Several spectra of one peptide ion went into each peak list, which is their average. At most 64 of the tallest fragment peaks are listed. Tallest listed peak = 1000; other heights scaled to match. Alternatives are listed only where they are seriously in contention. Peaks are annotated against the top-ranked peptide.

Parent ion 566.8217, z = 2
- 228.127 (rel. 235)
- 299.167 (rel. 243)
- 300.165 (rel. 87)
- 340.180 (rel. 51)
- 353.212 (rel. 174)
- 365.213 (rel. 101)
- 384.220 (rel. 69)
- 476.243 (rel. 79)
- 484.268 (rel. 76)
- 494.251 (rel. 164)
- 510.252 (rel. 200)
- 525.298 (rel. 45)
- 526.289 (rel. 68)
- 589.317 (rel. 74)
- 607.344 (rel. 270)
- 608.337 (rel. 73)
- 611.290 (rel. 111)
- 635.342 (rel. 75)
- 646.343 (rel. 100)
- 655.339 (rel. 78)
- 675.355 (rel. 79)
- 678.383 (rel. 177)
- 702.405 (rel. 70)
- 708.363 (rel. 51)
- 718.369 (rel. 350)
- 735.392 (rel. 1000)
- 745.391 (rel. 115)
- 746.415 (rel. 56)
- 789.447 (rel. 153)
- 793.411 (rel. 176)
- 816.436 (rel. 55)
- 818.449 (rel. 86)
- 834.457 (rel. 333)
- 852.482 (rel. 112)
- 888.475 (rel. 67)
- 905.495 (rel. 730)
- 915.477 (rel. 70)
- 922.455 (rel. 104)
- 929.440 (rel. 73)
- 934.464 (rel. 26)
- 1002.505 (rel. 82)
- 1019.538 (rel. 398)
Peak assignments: 365.213 [y3 +FAK]; 494.251 [y4 +E]; 607.344 [y5 +L]; 735.392 [y6 +Q]; 834.457 [y7 +V]; 905.495 [y8 +A]; 1019.538 [y9 +N]; 228.127 [b2 +LN]; 299.167 [b3 +A]; 526.289 [b5 +VQ]; 915.477 [b8 +LEF]; 476.243 [y4-H2O]; 589.317 [y5-H2O]; 718.369 [y6-NH3]; 816.436 [y7-H2O]; 888.475 [y8-NH3]; 1002.505 [y9-NH3]; 300.165 [b3 iso1]; 608.337 [y5 iso1]
Best candidate: LNAVQLEFAK (0.99)
Chemical formula: C52H85N13O15
Monoisotopic mass: 1131.6288 Da
Share of listed intensity explained: 67%
Order not fixed by the main ion series: A9-K10

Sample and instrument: The sample comes from Zea mays. Fragmentation mode: CID.